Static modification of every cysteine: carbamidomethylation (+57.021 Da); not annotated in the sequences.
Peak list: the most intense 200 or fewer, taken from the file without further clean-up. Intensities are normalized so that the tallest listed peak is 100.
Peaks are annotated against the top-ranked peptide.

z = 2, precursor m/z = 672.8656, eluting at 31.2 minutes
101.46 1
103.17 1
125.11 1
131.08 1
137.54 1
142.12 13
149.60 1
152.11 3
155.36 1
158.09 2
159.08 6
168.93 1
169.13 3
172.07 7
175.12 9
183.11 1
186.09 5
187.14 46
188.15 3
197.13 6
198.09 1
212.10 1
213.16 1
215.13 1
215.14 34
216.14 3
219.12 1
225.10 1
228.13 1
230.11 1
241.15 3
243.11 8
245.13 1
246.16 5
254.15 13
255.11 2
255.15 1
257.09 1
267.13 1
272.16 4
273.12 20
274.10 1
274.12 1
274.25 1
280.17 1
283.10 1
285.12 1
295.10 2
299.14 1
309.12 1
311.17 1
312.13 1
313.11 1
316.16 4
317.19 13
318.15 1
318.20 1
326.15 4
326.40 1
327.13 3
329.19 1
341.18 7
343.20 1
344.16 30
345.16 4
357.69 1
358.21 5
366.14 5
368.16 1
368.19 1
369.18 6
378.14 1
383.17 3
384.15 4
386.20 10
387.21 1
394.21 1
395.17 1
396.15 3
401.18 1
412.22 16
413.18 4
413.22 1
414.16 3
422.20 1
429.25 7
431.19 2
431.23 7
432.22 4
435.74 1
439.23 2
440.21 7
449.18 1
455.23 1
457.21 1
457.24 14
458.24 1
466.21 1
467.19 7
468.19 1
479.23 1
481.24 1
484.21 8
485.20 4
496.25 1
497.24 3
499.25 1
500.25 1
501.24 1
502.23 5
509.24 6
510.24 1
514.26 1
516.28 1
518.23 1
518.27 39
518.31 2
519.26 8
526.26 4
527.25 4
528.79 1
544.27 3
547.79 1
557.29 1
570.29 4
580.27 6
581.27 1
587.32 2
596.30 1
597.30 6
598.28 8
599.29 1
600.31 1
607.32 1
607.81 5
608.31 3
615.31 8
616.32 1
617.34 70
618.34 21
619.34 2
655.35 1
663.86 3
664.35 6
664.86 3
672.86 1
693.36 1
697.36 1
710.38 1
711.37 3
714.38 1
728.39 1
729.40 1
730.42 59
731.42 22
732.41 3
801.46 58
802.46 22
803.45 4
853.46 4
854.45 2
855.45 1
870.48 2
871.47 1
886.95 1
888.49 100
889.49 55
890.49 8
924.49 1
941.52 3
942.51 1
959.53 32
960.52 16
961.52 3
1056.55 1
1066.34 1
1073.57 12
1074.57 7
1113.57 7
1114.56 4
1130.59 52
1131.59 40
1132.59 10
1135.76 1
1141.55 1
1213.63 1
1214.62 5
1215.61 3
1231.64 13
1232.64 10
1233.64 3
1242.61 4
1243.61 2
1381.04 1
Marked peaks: y1 +R (175.12) | y2 +A (246.16) | y3 +A (317.19) | y4 +N (431.23) | y5 +S (518.27) | y6 +V (617.34) | y7 +I (730.42) | y8 +A (801.46) | y9 +S (888.49) | y10 +A (959.53) | y11 +N (1073.57) | y12 +G (1130.59) | y13 +T (1231.64) | b2 +IT (215.14) | b3 +G (272.16) | b4 +N (386.20) | b5 +A (457.24) | b6 +S (544.27) | b7 +A (615.31) | b8 +I (728.39) | y1-NH3 (158.09) | y4-H2O (413.22) | y5-NH3 (501.24) | y6-NH3 (600.31) | y9-H2O (870.48) | y9-NH3 (871.47) | y9-H2O²⁺ (435.74) | y10-H2O (941.52) | y10-NH3 (942.51) | y11-NH3 (1056.55) | y12-NH3 (1113.57) | y12-NH3²⁺ (557.29) | y13-H2O (1213.63) | y13-NH3 (1214.62) | y13-H2O²⁺ (607.32) | y13-NH3²⁺ (607.81) | b2-H2O (197.13) | b3-H2O (254.15) | b4-H2O (368.19) | b4-NH3 (369.18) | b5-H2O (439.23) | b5-NH3 (440.21) | b6-H2O (526.26) | b6-NH3 (527.25) | b7-H2O (597.30) | b7-NH3 (598.28) | b8-H2O (710.38) | b8-NH3 (711.37) | a2 (187.14) | a4 (358.21) | a5 (429.25) | a7 (587.32) | precursor-H2O²⁺ (663.86) | precursor-NH3²⁺ (664.35) | precursor²⁺ (672.86) | internal TG-CO (131.08) | internal TG (159.08) | internal GN (172.07) | internal NA (186.09) | internal ASA-H2O (212.10) | internal IV (213.16) | internal ASA (230.11) | internal GNA (243.11) | internal TGN-H2O (255.11) | internal TGN (273.12) | internal ASAI (343.20) | internal TGNA (344.16) | a2 13C (188.15) | b2 13C (216.14) | b3-H2O 13C (255.15) | internal TGN 13C (274.12) | y3 13C (318.20) | internal TGNA 13C (345.16) | b4 13C (387.21) | b5 13C (458.24) | b7-NH3 13C (599.29) | b7 13C (616.32) | y6 13C (618.34) | y6 13C2 (619.34) | precursor-NH3²⁺ 13C (664.86) | b8 13C (729.40) | y7 13C (731.42) | y7 13C2 (732.41) | y8 13C (802.46) | y9 13C (889.49) | y9 13C2 (890.49) | y10 13C (960.52) | y10 13C2 (961.52) | y11 13C (1074.57) | y12-NH3 13C (1114.56) | y12 13C (1131.59) | y12 13C2 (1132.59) | y13-NH3 13C (1215.61) | y13 13C (1232.64) | y13 13C2 (1233.64)
Best match: ITGNASAIVSNAAR
Posterior probability: 99%
Chemical formula: C55H97N19O20; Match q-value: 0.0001; Protein match: C-phycocyanin beta subunit (cpcB, Q54714); Residues: 44-57; Species: Synechocystis sp.; Observed mass: 1343.717 Da

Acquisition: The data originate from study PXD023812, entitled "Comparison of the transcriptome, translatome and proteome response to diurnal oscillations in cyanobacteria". The sample was obtained from Synechocystis sp. PCC 6803 substr. GT-I. Sample details: strain: PCC 6803 substrain GT-I; material: cells; medium: BG-11; setting: turbidostat photobioreactor, artificial day-night light regime, 7% CO2. Peptides were generated by digestion with trypsin. Acquisition: HCD on Q Exactive HF.